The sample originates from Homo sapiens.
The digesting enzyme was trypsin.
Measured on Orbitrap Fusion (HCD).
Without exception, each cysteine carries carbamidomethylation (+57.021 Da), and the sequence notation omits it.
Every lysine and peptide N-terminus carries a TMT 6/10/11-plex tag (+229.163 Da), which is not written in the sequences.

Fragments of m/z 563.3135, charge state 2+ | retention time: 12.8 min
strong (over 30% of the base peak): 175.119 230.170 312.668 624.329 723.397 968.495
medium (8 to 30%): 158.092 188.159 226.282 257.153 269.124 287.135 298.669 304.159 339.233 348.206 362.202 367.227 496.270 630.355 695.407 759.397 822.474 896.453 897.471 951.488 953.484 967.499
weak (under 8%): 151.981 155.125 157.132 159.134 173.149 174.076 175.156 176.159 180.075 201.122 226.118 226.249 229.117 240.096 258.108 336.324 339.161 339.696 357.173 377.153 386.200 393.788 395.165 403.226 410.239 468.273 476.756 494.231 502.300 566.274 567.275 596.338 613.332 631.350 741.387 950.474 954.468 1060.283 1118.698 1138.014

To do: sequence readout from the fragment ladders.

The precursor ion at m/z 563.3135 carries charge 2+, so its neutral mass is 1124.612 Da.

The y-ion series, read from the C-terminus, with a start of 19.018 (water plus a proton):
y1 175.119: +156.101 = R
y2 304.159: +129.040 = E
y3 403.226: +99.067 = V
y4 502.300: +99.074 = V
y5 630.355: +128.055 = Q
y6 759.397: +129.042 = E
MH+ - last y ion: 366.22 = H with the terminal +229.16

b ladder, read from the N-terminal end, beginning with a proton (1.007):
b1 367.227: +366.220 = H with the terminal +229.16
b2 496.270: +129.043 = E
b3 624.329: +128.059 = Q
b4 723.397: +99.068 = V
The whole peptide (MH+ - H2O) lies 384.21 above the last b ion, matching a stretch that the mass alone does not identify

Matched peptide: HEQVVER. Calculated mass: 1124.614 Da.

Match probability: 0.99
Matched peaks: y1-NH3+ = 158.092, y1+ = 175.119, int. VE-CO = 201.122, int. VE = 229.117, cleaved tag = 230.170, int. EQ-H2O = 240.096, int. EQ = 258.108, y2-NH3+ = 287.135, y2+ = 304.159, a1+ = 339.233, int. EQV = 357.173, b4++ = 362.202, b1+ = 367.227, y3-NH3+ = 386.200, y3+ = 403.226, a2+ = 468.273, b2+ = 496.270, y4+ = 502.300, a3+ = 596.338, y5-NH3+ = 613.332, b3+ = 624.329, y5+ = 630.355, b4+ = 723.397, y6-H2O+ = 741.387, y6+ = 759.397